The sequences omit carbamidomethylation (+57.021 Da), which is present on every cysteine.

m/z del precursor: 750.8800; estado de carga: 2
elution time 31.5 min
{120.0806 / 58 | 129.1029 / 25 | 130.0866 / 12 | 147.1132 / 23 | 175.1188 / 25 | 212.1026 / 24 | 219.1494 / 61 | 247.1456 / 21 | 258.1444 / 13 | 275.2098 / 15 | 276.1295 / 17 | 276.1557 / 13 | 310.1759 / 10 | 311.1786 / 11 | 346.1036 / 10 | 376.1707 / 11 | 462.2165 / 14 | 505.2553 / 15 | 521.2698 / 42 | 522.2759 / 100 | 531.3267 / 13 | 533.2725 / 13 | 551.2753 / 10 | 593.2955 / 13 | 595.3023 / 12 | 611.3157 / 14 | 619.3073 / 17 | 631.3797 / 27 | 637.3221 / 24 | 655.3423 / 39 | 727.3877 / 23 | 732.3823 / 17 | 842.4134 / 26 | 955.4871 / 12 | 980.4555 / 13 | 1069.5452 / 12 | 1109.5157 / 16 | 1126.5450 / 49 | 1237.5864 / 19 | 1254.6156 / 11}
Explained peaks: y1 147.1132, y2 275.2098, y6 727.3877, y7 842.4134, y8 955.4871, y9 1069.5452, y10 1126.5450, y11 1254.6156, b2 247.1456, y1-H2O 129.1029, y1-NH3 130.0866, y10-NH3 1109.5157, y11-NH3 1237.5864, y11-NH3(2+) 619.3073, a2 219.1494, imm(F) 120.0806
Likeliest peptide: VFQGNLDNNSHKK
Reliability: firm, 99%
Mods: none
Calculated monoisotopic mass: 1499.7481 Da
Backbone bonds with an ion: 8 of 12
Precursor neutral mass: 1499.745 Da
Stretches of unproven order: V1-F2, N8-H11

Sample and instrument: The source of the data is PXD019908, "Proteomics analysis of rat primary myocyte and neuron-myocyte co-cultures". This sample is of Rattus norvegicus origin. Enzyme used for proteolysis: trypsin. Acquisition instrument: Q Exactive.